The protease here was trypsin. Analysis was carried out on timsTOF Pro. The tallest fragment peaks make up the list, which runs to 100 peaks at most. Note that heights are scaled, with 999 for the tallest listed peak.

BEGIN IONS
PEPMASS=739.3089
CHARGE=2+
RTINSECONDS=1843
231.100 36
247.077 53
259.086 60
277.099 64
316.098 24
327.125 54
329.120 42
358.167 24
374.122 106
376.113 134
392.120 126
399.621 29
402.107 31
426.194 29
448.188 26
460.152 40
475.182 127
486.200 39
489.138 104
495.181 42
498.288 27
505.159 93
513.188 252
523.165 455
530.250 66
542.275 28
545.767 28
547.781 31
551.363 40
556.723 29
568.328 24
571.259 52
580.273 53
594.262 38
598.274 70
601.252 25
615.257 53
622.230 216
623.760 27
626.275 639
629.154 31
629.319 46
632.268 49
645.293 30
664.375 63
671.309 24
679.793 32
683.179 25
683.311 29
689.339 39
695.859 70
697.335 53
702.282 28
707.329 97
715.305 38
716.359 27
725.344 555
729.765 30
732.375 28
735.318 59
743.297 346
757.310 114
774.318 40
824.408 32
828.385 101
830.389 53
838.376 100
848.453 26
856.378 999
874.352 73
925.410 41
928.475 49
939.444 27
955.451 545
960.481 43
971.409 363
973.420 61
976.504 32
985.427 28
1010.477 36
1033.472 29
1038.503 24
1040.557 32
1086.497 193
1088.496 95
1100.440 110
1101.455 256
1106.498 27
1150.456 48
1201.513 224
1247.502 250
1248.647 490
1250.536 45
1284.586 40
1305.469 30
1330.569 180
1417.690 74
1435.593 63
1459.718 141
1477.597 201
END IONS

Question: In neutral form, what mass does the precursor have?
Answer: M = (m/z − 1.00728) × 2 = 1476.603 Da.

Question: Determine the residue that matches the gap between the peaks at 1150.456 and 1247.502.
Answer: Peak-to-peak difference 97.046; matches proline (P), residue mass 97.053.

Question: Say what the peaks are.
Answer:
259.086	y(2)-H2O
277.099	y(2)
327.125	int PGGD
374.122	y(3)-H2O
376.113	int MDE
392.120	y(3)
475.182	int VMDE
505.159	y(4)-H2O
513.188	int PGGDGE
523.165	y(4)
622.230	y(5)
715.305	a(8)
735.318	y(6)
743.297	b(8)
828.385	a(9)
838.376	b(9)-H2O
856.378	b(9)
955.451	b(10)
1086.497	b(11)
1150.456	y(11)
1201.513	b(12)
1247.502	y(12)
1330.569	b(13)

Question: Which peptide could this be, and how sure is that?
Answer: MVPGGDGEIVMDEE (confident)

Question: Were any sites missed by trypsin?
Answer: No missed cleavages.

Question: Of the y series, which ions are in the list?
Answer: y2, y3, y4, y5, y6, y11 and y12.

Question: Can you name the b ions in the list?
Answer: b8, b9, b10, b11, b12 and b13.

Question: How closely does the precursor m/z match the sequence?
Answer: The expected m/z is 739.3129, making the error -5.4 ppm.